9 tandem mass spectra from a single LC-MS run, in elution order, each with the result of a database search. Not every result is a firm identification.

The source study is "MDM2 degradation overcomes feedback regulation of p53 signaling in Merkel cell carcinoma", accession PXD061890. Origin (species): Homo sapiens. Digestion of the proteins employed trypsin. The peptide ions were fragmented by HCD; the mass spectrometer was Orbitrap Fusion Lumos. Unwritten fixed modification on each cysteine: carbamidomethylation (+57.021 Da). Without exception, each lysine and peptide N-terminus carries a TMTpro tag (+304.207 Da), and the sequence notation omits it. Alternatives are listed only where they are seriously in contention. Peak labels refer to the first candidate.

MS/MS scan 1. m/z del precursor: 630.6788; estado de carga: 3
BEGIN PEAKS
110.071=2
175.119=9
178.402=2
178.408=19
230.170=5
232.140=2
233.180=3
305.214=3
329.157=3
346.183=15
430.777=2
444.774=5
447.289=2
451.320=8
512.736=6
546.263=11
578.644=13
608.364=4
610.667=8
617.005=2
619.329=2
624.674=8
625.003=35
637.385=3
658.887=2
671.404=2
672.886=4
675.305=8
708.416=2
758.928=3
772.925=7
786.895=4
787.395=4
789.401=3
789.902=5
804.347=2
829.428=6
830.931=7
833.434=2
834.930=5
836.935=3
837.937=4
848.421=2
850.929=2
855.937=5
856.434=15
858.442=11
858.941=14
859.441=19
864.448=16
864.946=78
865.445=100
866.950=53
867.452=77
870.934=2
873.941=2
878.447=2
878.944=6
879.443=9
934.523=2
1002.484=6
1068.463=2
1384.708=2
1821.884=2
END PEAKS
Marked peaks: y1 +R 175.119 | y2 +G 232.140 | y3 +N 346.183 | y5 +AE 546.263 | y6 +E 675.305 | y7 +E 804.347 | y9 +VV 1002.484 | b2²⁺ +KE(na) 444.774 | b5²⁺ +VVE 608.364 | b6²⁺ +E 672.886 | b8²⁺ +AE 772.925 | y3-NH3 329.157 | precursor-H2O³⁺ 624.674 | precursor-NH3³⁺ 625.003 | tag ion 305.214
Top candidate: KEVVEEAENGR and a sodium ion in place of a proton (+21.982 Da), position not fixed by the fragments - likely, 75%; another sequence or form - unlikely, 25%

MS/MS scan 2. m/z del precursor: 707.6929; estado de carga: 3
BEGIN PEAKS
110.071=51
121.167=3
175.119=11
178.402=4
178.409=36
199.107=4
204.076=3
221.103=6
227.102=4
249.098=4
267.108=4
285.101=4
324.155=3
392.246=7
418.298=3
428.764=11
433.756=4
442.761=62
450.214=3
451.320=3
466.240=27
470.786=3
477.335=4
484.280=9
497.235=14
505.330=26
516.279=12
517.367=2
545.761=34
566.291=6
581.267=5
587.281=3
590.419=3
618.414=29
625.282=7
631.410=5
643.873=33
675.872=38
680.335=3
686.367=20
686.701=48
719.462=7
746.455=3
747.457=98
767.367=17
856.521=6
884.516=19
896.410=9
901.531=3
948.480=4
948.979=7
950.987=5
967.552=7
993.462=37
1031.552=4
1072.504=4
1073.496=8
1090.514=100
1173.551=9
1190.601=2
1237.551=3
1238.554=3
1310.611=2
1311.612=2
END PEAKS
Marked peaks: y1 +R 175.119 | y3 +QY 466.240 | y4 +D 581.267 | y5 +V 680.335 | y6 +S 767.367 | y7 +E 896.410 | y8 +P 993.462 | y8²⁺ 497.235 | y9 +P 1090.514 | y9²⁺ 545.761 | y10 +M(ox) 1237.551 | b1 +S 392.246 | b2 +I 505.330 | b3 +I 618.414 | b4 +E 747.457 | b5 +H 884.516 | b5²⁺ 442.761 | b6 +M(ox) 1031.552 | b6²⁺ 516.279 | y9-H2O 1072.504 | y9-NH3 1073.496 | y10-CH4SO 1173.551 | y11-CH4SO 1310.611 | b5-H2O²⁺ 433.756 | b6-CH4SO 967.552 | a2 477.335 | a3 590.419 | a4 719.462 | a5 856.521 | int PE-CO 199.107 | int PE 227.102 | int EH-H2O 249.098 | int EH 267.108 | int HM(ox) 285.101 | int PPE 324.155 | int PPESVD 625.282 | Imm-H 110.071 | y10 M+1 1238.554 | y11-CH4SO M+1 1311.612
Top candidate: SIIEHM(ox)PPESVDQYR - confident, 99%
Precursor mass error: +1.7 ppm
Explained intensity: 71%

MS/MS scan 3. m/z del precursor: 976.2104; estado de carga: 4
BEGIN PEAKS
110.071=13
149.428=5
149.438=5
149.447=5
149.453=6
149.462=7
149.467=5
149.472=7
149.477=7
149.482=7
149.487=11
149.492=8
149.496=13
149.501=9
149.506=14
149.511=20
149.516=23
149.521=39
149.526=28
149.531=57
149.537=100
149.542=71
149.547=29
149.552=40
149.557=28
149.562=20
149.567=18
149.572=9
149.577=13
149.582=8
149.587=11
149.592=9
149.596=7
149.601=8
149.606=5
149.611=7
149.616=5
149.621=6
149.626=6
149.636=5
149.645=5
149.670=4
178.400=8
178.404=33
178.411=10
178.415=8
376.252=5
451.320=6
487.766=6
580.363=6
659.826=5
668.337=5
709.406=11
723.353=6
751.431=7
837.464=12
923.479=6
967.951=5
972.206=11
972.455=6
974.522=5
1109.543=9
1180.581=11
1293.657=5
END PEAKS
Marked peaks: y1 +K 451.320 | y2 +E 580.363 | y3 +E 709.406 | y4 +Q 837.464 | y5 +H 974.522 | y5²⁺ 487.766 | b1 +A 376.252 | b4 +FLD 751.431 | b6 +GD 923.479 | b8 +AD 1109.543 | b9 +A 1180.581 | b11²⁺ +HQ 723.353 | Imm-H 110.071
Top candidate: AFLDGDADAHQNNSTSSNSDSGIGNFHQEEK with an M+1 precursor - probable, 85%; another sequence or form - unlikely, 15%
Explained intensity: 12%

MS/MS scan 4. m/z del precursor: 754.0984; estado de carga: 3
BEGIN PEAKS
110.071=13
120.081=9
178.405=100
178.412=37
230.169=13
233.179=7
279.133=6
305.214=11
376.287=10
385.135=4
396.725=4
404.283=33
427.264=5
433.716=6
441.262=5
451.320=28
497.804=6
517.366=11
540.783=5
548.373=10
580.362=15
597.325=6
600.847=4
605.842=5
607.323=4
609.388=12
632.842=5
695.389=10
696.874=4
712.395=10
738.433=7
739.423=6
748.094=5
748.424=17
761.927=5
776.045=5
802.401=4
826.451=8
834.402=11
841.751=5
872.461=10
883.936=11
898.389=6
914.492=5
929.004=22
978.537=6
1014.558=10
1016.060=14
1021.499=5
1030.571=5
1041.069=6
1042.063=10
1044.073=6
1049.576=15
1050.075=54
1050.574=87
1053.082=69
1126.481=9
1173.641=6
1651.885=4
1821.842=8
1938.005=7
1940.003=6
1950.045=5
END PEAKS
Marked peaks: y1 +K 451.320 | y3 +GT 609.388 | y8 1173.641 | y14²⁺ 872.461 | y15²⁺ +L 929.004 | b1 +V 404.283 | b2 +L 517.366 | b13 1651.885 | a1 376.287 | precursor-H2O³⁺ 748.094 | precursor-NH3³⁺ 748.424 | tag ion 305.214
Top candidate: VLGGNQTLTVNVEGTK, carrying a sodium ion in place of a proton (+21.982 Da) at an undetermined site - unlikely, 25%; TMKHTTDLDASK - unlikely, 5%; another sequence or form - likely, 70%
Another sequence also explains some of the peaks.

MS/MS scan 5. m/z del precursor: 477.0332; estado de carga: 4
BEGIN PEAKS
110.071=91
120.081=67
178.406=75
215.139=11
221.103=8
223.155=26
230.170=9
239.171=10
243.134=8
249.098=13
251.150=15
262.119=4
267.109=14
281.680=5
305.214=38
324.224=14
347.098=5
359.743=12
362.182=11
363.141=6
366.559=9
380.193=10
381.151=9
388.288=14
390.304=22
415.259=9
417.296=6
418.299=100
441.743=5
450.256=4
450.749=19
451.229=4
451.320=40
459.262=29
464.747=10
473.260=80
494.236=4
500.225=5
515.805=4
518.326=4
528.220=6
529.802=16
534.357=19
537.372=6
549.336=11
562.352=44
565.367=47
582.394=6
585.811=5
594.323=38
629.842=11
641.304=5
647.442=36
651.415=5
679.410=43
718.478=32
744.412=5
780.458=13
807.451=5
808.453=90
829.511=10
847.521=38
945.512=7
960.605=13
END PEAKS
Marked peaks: y1 +K 451.320 | y2 +T(-h2o) 534.357 | y3 +L 647.442 | y3²⁺ 324.224 | y4 +A 718.478 | y4²⁺ 359.743 | y5 +E 847.521 | y6 +I 960.605 | y7²⁺ +H 549.336 | y7³⁺ 366.559 | y10²⁺ +FNE 744.412 | b1 +L 418.299 | b2 +F 565.367 | b3 +N 679.410 | b4 +E 808.453 | b5 +H 945.512 | b5²⁺ 473.260 | b6²⁺ +I 529.802 | b7²⁺ +E 594.323 | b8²⁺ +A 629.842 | y5-H2O 829.511 | y5-H2O²⁺ 415.259 | b5-NH3²⁺ 464.747 | b7-NH3²⁺ 585.811 | a1 390.304 | a2 537.372 | a3 651.415 | a4 780.458 | int IE-CO 215.139 | int HI-CO 223.155 | int IE 243.134 | int EH-H2O 249.098 | int HI 251.150 | int FN 262.119 | int EH 267.109 | int EHI-H2O 362.182 | int NEH-H2O 363.141 | int EHI 380.193 | int NEH 381.151 | int HIEA 451.229 | int NEHI 494.236 | int FNEH 528.220 | Imm-H 110.071 | Imm-F 120.081 | tag ion 305.214
Top candidate: LFNEHIEALT(-h2o)K - probable, 90%
Precursor mass error: +1.1 ppm
Explained intensity: 80%

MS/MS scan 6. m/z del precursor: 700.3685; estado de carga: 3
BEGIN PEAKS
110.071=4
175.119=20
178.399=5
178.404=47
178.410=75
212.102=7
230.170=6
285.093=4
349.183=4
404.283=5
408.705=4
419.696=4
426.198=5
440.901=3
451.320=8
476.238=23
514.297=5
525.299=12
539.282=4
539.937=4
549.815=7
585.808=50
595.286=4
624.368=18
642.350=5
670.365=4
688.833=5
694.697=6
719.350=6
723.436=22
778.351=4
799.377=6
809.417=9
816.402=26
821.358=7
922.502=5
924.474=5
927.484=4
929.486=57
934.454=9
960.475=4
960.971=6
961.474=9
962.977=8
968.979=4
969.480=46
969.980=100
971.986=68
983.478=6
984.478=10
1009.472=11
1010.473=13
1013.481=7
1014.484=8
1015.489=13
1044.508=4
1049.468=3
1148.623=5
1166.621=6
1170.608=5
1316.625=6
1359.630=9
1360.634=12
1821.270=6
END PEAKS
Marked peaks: y1 +R 175.119 | y3 +SS 349.183 | y6 +PLC 719.350 | y7 +P 816.402 | y7²⁺ 408.705 | y8 +L 929.486 | y12²⁺ 688.833 | b2 +GY 525.299 | b3 +V 624.368 | b4 +V 723.436 | b8 1170.608 | y7-NH3 799.377 | y9-NH3 1049.468 | y12-NH3 1359.630 | precursor-NH3³⁺ 694.697 | y12-NH3 M+1 1360.634
Top candidate: GYVVPNVDLPPLCSSR with a sodium ion in place of a proton (+21.982 Da) (unlocalised) - probable, 90%

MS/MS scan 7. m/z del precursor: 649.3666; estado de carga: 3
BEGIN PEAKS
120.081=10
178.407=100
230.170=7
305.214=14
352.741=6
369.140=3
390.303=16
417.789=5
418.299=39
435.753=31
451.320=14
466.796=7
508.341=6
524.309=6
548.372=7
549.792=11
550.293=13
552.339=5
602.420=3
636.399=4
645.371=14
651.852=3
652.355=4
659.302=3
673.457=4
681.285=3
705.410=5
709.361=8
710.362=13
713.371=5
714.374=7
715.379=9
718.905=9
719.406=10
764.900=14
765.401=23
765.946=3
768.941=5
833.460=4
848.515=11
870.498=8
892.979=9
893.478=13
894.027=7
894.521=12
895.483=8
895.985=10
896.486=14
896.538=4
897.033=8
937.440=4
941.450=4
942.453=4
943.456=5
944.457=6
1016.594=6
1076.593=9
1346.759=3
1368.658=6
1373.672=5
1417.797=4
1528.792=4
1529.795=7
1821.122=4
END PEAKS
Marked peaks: no ion series assigned
Top candidate: not identified

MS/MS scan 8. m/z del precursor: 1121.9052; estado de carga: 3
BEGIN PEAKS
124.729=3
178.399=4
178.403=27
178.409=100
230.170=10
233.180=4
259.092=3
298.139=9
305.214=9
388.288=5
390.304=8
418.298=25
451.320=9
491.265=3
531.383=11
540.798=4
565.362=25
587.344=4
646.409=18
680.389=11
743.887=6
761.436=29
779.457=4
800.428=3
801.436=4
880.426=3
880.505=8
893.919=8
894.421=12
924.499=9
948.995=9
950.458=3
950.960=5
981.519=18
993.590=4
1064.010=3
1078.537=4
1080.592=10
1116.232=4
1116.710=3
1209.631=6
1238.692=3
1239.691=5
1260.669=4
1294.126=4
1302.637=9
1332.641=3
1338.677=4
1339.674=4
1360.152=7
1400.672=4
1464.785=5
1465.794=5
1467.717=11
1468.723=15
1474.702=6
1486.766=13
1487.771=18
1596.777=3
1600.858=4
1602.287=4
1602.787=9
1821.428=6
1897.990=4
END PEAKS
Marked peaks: y1 +K 451.320 | y2 +N 565.362 | y3 +D 680.389 | y4 +V 779.457 | y5 +T 880.505 | y6 +L 993.590 | y9 +GTS 1238.692 | y11 +PE(na) 1486.766 | y11²⁺ 743.887 | y12²⁺ +L 800.428 | y15²⁺ +PAE 948.995 | b1 +L 418.298 | b2 +I 531.383 | b3 +D 646.409 | b4 +D 761.436 | b5 +Y 924.499 | b6 +G 981.519 | b7 +V 1080.592 | b8 +E 1209.631 | b9 +E 1338.677 | b10 +E 1467.717 | a1 390.304 | precursor-NH3³⁺ 1116.232 | int EE 259.092 | int EPA 298.139 | tag ion 305.214 | y9 M+1 1239.691 | b9 M+1 1339.674 | b10 M+1 1468.723 | y11 M+1 1487.771
Top candidate: LIDDYGVEEEPAELPEGTSLTVDNK and a sodium ion in place of a proton (+21.982 Da), position not fixed by the fragments - probable, 90%

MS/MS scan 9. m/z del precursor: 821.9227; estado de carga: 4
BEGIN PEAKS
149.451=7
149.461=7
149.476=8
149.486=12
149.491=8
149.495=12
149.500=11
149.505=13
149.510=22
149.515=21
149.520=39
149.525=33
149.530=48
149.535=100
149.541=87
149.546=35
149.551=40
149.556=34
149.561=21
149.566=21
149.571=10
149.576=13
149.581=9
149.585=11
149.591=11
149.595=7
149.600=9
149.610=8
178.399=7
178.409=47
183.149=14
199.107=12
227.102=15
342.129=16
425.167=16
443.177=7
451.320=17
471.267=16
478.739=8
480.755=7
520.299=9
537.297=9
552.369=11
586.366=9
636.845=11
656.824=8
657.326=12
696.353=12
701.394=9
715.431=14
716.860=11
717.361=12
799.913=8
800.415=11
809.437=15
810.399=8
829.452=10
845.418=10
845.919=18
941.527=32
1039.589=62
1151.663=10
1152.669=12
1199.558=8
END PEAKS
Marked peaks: y6 586.366 | y7 +D 701.394 | y8 +Q 829.452 | y10 +PL 1039.589 | y10²⁺ 520.299 | y11 +I 1152.669 | y23⁴⁺ 656.824 | b5²⁺ 480.755 | b6²⁺ +I 537.297 | b8²⁺ +AQ 636.845 | b9²⁺ +C 716.860 | b11²⁺ +WA 845.418 | b9²⁺ M+1 717.361 | b11²⁺ M+1 845.919
Top candidate: FHAHYIAQCWAPEDTIPLQDLVAAGR with an M+1 precursor - probable, 90%
Explained intensity: 17%